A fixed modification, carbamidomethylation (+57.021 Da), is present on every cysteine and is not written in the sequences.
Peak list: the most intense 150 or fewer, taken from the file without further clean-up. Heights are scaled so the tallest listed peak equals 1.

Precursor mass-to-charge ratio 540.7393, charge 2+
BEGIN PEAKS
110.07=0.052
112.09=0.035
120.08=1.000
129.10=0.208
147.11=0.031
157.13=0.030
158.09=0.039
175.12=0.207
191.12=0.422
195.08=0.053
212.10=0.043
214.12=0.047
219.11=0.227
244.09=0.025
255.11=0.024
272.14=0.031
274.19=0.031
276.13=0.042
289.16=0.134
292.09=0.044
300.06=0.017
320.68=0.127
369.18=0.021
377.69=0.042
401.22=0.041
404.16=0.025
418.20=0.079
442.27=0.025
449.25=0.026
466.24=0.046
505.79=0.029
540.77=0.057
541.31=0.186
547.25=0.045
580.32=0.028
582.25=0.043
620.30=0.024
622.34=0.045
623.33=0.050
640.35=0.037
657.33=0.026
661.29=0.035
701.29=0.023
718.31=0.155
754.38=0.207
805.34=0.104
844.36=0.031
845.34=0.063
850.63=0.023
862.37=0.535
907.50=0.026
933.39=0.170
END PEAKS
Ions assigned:
| m/z | ion |
|---|---|
| 112.09 | imm R-NH3 |
| 120.08 | imm F |
| 158.09 | y1-NH3 |
| 175.12 | y1 |
| 191.12 | a2 |
| 219.11 | b2 |
| 244.09 | NE internal |
| 272.14 | y2-NH3 |
| 276.13 | b3 |
| 289.16 | y2 |
| 418.20 | y3 |
| 547.25 | y4 |
| 661.29 | y5 |
| 701.29 | y6-NH3 |
| 718.31 | y6 |
| 805.34 | y7 |
| 844.36 | y8-H2O |
| 845.34 | y8-NH3 |
| 862.37 | y8 |
| 933.39 | y9 |
Peptide: FAGSGNEENR [firm]
Calculated mass: 1079.4632 Da
Precursor mass error: +0.8 ppm
Bond coverage: 9 of 9
From protein: NHL repeat-containing protein 2 (Nhlrc2, Q8BZW8)
Protein positions: 390-399
Measured neutral mass: 1079.464 Da

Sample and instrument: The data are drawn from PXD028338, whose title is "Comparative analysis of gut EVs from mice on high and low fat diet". Biological source: Mus musculus. Sample details: material: small intestine-derived extracellular vesicles; treatment: high-fat diet; extract: ultracentrifugation and sucrose cushion EV pellet. Cleaved with trypsin. Instrument used: Q Exactive HF.